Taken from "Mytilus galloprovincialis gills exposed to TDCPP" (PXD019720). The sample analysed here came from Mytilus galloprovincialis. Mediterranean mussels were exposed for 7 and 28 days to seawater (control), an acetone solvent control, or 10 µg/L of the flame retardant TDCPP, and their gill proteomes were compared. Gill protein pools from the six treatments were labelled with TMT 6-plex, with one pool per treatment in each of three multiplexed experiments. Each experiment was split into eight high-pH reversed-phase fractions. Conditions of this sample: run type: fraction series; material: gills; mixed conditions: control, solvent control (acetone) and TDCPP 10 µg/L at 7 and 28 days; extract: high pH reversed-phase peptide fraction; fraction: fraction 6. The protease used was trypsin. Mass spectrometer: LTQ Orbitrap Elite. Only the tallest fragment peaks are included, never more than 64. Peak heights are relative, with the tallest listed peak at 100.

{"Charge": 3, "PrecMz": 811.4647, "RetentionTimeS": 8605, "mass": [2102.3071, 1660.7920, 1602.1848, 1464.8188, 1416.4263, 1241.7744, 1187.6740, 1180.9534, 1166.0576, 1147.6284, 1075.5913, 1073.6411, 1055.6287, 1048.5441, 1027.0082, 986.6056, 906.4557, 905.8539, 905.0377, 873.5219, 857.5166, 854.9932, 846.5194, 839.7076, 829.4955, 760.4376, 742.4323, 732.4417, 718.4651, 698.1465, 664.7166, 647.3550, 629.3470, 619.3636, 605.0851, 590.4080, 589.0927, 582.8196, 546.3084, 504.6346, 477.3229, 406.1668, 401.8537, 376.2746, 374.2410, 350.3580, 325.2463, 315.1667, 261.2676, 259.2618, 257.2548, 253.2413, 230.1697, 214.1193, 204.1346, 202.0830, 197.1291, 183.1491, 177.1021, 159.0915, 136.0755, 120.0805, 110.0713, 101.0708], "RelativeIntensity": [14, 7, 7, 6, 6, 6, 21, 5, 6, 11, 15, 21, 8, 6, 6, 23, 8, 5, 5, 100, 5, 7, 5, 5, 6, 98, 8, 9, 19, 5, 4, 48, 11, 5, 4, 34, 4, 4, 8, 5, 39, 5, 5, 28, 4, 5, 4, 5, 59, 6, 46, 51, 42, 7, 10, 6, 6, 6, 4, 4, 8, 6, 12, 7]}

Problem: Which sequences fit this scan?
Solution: (+229.16)-TQSTILLSNVANDQQLTK(+229.16) (99%)

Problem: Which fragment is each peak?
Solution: 101.0708 is immonium Q; 202.0830 is int SN; 214.1193 is int NV; 230.1697 is intact tag; 315.1667 is int LSN; 376.2746 is y1; 477.3229 is y2; 546.3084 is b3; 590.4080 is y3; 619.3636 is a4; 629.3470 is b4-H2O; 647.3550 is b4; 718.4651 is y4; 732.4417 is a5; 742.4323 is b5-H2O; 760.4376 is b5; 829.4955 is y5-NH3; 846.5194 is y5; 873.5219 is b6; 986.6056 is b7; 1055.6287 is b8-H2O; 1073.6411 is b8; 1075.5913 is y7; 1187.6740 is b9

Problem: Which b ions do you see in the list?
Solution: b3, b4, b5, b6, b7, b8 and b9.